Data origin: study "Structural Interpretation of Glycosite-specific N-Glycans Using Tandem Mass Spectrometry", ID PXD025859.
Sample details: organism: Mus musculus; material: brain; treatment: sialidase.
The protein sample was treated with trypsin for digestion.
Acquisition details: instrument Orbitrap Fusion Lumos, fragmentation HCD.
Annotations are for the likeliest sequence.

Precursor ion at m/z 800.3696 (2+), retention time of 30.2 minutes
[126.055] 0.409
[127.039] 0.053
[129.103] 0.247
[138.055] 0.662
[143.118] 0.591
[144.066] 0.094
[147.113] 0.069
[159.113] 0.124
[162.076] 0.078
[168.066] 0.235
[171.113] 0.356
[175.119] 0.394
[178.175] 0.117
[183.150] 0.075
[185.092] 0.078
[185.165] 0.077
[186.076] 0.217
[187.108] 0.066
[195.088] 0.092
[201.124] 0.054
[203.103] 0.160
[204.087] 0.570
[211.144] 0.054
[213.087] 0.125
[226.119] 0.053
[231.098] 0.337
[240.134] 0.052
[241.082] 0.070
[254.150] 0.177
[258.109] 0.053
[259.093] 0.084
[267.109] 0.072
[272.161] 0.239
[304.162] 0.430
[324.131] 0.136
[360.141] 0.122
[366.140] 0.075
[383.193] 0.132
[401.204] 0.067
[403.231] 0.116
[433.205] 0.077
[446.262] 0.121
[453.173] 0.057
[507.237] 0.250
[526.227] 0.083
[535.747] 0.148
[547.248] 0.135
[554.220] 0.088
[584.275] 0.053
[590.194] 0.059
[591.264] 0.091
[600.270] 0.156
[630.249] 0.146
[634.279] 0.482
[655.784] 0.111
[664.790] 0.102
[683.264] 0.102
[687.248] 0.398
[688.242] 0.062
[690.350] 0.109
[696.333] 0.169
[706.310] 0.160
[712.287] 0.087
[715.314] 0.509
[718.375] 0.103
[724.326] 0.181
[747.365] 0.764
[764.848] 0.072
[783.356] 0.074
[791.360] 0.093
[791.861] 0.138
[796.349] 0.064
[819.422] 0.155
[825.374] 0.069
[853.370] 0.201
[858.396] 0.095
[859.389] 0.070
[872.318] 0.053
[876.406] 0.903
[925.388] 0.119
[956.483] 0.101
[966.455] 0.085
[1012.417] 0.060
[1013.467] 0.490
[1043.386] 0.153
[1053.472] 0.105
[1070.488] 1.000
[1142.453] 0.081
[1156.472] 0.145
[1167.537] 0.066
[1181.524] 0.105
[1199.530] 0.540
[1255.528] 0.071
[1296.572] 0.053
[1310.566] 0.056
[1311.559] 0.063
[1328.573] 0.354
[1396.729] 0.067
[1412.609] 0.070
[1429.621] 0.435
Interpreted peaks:
1070.488 y9
876.406 y7
747.365 y6
143.118 a2
1199.530 y10
715.314 y12++
1013.467 y8
634.279 y5
1429.621 y12
304.162 y2
175.119 y1
171.113 b2
1328.573 y11
231.098 internal-TE
507.237 y8++
272.161 b3
853.370 b8
724.326 b7
254.150 b3-H2O
696.333 a7
706.310 b7-H2O
203.103 internal-TE-CO
600.270 y10++
535.747 y9++
791.861 precursor-NH3++
324.131 internal-Q(+0.98)GH
547.248 y4
383.193 b4-H2O
213.087 internal-TE-H2O
360.141 internal-TEQ(+0.98)
655.784 y11-H2O++
1181.524 y10-H2O
664.790 y11++
858.396 y7-H2O
791.360 precursor-H2O++
195.088 internal-GH
591.264 y10-H2O++
966.455 b9
259.093 internal-EQ(+0.98)
433.205 y3
267.109 internal-HE
764.848 y13++
241.082 internal-EQ(+0.98)-H2O
859.389 y7-NH3
825.374 a8
401.204 b4
1167.537 b11
1311.559 y11-H2O M+1
453.173 internal-EQ(+0.98)GH
1310.566 y11-H2O
201.124 internal-VT
1296.572 b12
Peptide call: AVTEQ(+0.98)GHELSNEER [99%]
Modifications: deamidation on Q5
Mass error: +4.6 ppm
Matched intensity: 65%
Backbone bonds with an ion: 13 of 13
Observed mass: 1598.725 Da